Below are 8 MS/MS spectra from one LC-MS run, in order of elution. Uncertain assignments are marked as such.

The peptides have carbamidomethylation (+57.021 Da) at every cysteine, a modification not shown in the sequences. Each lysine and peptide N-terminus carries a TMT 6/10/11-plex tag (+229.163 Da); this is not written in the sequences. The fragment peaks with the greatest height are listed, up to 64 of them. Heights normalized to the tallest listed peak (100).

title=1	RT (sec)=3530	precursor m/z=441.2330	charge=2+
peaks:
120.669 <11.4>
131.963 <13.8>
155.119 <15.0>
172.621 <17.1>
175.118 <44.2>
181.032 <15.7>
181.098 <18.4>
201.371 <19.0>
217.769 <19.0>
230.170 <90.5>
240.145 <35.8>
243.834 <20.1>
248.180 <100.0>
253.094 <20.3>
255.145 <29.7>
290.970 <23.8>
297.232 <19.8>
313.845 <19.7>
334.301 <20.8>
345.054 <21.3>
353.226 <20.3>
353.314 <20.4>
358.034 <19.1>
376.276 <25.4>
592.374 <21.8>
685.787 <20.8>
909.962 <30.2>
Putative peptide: unknown
Precursor neutral mass: 880.451 Da

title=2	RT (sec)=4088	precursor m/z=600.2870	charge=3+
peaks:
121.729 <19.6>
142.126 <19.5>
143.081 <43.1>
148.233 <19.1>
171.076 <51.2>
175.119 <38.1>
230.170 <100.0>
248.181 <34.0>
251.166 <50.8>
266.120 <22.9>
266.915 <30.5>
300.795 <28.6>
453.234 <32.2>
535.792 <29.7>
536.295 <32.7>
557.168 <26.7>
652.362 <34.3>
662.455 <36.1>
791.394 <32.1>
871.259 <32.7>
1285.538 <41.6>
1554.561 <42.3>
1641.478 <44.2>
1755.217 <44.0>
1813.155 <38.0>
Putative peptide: no confident match
Precursor neutral mass: 1797.839 Da

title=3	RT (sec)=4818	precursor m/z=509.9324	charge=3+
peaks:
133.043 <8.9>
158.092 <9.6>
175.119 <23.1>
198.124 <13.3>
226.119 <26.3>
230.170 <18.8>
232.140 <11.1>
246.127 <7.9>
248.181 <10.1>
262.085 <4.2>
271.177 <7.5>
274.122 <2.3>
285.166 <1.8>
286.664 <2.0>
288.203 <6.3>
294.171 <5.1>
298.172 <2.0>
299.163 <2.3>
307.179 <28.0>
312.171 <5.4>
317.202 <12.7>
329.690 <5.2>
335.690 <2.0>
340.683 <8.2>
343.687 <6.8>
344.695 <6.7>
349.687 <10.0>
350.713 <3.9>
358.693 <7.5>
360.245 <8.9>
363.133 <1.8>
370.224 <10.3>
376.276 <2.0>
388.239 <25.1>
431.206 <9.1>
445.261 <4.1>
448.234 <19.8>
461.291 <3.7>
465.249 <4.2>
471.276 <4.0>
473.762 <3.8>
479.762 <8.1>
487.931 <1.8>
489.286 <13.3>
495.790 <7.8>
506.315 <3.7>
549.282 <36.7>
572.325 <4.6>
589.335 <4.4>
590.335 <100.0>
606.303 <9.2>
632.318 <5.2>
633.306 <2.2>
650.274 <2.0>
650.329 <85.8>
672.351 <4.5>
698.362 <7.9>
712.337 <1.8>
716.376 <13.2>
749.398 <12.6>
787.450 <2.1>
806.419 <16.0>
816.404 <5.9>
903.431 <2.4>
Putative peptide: unassigned
Precursor neutral mass: 1526.775 Da

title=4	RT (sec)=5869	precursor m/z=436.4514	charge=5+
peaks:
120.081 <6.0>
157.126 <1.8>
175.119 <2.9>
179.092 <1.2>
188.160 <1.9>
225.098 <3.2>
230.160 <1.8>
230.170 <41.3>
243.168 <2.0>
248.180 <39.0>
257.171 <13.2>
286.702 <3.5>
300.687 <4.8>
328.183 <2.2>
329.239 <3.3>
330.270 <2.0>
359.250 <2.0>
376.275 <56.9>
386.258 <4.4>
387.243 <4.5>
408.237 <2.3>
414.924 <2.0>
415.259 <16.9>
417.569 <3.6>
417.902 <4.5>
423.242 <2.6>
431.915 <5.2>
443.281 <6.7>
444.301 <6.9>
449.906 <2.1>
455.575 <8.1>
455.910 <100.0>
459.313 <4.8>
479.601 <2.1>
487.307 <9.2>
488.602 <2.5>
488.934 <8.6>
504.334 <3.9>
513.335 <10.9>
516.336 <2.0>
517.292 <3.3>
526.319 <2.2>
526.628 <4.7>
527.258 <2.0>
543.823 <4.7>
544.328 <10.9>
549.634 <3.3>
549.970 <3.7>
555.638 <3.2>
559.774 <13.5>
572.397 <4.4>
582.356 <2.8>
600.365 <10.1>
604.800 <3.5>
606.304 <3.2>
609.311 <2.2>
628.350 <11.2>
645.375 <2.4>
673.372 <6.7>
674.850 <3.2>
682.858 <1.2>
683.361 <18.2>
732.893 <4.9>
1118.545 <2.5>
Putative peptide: no reliable match
Precursor neutral mass: 2177.221 Da

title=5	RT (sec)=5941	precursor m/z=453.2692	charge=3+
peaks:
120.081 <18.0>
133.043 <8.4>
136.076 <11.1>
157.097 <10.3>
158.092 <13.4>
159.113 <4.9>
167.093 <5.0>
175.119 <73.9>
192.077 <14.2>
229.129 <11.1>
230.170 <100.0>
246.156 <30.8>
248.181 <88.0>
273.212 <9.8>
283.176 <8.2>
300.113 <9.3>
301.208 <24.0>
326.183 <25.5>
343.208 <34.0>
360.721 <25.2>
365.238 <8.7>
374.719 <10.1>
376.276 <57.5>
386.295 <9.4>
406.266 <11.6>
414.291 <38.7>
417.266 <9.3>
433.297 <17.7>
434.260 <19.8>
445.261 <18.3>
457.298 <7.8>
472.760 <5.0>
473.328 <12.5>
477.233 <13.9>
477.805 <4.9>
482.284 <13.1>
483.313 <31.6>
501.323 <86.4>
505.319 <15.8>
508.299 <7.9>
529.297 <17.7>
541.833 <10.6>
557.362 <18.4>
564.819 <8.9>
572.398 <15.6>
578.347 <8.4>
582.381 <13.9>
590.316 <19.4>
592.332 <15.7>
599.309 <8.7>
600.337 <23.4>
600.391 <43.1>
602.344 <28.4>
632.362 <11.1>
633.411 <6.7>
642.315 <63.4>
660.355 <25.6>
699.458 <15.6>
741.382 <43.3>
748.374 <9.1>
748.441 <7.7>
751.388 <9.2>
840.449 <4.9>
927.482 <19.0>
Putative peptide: not identified
Precursor neutral mass: 1356.786 Da

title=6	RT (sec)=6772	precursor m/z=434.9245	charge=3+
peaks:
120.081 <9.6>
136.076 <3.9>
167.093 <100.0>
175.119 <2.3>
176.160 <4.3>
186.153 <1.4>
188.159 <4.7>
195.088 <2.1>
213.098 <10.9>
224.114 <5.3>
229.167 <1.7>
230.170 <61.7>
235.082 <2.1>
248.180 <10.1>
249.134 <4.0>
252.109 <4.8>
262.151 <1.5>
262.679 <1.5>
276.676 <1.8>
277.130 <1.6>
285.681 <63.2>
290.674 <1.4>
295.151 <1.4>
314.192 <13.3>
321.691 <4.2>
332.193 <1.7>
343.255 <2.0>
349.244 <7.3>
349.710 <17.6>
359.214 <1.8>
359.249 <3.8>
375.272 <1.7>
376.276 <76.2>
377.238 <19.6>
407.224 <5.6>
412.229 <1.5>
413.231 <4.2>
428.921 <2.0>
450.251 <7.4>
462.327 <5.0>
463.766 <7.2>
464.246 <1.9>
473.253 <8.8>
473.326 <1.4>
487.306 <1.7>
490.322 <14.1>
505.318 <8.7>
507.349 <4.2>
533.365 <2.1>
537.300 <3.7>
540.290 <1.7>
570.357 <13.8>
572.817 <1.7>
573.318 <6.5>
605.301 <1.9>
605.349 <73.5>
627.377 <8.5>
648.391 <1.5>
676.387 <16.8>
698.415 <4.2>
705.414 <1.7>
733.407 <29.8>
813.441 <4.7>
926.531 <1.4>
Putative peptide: FIHGNEK - 0.25
Precursor neutral mass: 1301.752 Da
Fragment annotation: y(1) = 376.276 | y(2) = 505.318 | y(4) = 676.387 | y(5) = 813.441 | y(5)^2+ = 407.224 | y(6) = 926.531 | y(6)^2+ = 463.766 | b(1) = 377.238 | b(2) = 490.322 | b(3) = 627.377 | b(3)^2+ = 314.192 | b(6)^2+ = 464.246 | y(1)-17 = 359.249 | y(2)-18 = 487.306 | a(1) = 349.244 | a(2) = 462.327 | parent-18^3+ = 428.921 | immonium F = 120.081 | tag ion = 230.170

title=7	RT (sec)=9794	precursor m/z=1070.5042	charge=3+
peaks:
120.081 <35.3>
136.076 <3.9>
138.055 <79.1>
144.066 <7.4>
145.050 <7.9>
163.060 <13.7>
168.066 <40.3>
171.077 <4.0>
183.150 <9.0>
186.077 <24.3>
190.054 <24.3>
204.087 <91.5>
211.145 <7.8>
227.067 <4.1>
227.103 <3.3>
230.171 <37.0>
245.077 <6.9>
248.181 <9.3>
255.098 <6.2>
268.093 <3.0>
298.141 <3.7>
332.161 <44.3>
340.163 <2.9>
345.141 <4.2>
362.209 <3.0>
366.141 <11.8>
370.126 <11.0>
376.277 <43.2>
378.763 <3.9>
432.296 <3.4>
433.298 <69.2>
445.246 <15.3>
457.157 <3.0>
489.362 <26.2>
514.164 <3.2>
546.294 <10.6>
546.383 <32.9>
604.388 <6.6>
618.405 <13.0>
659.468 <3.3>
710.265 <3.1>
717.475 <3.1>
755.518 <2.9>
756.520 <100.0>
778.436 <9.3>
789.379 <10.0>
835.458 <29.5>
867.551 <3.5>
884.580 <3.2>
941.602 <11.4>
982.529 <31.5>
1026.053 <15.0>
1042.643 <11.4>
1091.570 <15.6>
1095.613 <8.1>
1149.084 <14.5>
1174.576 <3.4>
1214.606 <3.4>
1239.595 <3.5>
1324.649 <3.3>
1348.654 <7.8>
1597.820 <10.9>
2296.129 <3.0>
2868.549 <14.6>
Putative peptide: no confident match
Precursor neutral mass: 3208.491 Da

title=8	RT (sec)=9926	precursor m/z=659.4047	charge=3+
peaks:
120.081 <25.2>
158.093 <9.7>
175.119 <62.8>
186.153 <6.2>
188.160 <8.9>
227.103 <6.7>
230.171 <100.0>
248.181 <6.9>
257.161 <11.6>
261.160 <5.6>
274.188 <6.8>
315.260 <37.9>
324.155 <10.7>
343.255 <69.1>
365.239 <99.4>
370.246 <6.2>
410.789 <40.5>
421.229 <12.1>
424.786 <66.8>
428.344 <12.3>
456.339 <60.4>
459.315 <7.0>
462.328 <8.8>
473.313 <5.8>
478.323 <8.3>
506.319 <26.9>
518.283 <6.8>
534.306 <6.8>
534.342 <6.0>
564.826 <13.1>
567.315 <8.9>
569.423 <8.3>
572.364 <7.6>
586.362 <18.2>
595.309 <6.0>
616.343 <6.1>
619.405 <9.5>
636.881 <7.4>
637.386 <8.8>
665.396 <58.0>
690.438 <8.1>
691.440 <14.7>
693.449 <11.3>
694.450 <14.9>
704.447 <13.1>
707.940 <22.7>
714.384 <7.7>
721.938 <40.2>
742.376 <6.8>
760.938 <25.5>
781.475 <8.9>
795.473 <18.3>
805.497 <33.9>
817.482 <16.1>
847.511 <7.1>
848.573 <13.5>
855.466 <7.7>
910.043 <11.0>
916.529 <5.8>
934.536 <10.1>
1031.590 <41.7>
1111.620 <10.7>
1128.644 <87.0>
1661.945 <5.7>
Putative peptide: ILKLCQDIFLVR - 0.50
Precursor neutral mass: 1975.192 Da
Fragment annotation: y(1) = 175.119 | y(2) = 274.188 | y(4) = 534.342 | y(10)^2+ = 760.938 | y(11)^2+ = 817.482 | b(1) = 343.255 | b(2) = 456.339 | b(7)^2+ = 665.396 | b(8)^2+ = 721.938 | b(9)^2+ = 795.473 | y(1)-17 = 158.093 | y(2)-17 = 257.161 | y(3)-17 = 370.246 | a(1) = 315.260 | a(2) = 428.344 | internal-IFLV = 473.313 | immonium F = 120.081 | tag ion = 230.171

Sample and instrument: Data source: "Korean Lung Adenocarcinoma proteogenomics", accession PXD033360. The sample was taken from Homo sapiens. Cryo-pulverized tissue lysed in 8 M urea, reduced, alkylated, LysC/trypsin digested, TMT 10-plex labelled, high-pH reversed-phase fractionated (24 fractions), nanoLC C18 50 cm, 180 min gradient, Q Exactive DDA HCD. The peptides come from proteins digested with trypsin. Instrument: Q Exactive, HCD.